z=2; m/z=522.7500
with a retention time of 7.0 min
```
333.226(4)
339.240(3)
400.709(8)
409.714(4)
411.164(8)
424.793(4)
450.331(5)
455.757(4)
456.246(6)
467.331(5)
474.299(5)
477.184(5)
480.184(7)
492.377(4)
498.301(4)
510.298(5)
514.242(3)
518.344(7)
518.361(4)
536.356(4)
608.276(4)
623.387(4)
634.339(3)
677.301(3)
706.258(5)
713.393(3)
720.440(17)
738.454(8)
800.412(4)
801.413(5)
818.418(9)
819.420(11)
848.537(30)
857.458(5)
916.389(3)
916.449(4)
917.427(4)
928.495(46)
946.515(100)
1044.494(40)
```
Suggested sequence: KPIKS[Phospho]PS[Phospho]K
Assignment confidence: near certain
Other contenders: none close
Molecular formula: C40H75N11O17P2
Monoisotopic mass: 1043.4818 Da
Share of listed intensity explained: 27%
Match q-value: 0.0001
Organism: Homo sapiens
Observed mass: 1043.485 Da
Order taken from the database: P2-I3, P6-K8
Peak labels:
prec 1044.494
y7-H3PO4 818.418
b7-H3PO4²⁺ 400.709
y3 411.164
y4-H3PO4 480.184
y5 706.258
b4 467.331
b7-H3PO4 800.412
y7-H3PO4²⁺ 409.714
y5-H3PO4 608.276
b5-H3PO4 536.356
b3 339.240
b5 634.339
y7 916.389
prec-NH3²⁺ 514.242

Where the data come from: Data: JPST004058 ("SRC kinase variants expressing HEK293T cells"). In terms of species, the sample is from Homo sapiens. Conditions of this sample: strain: HEK293T; material: cell lysate; extract: TiO2 phosphopeptide enrichment. Proteolytic enzyme: trypsin.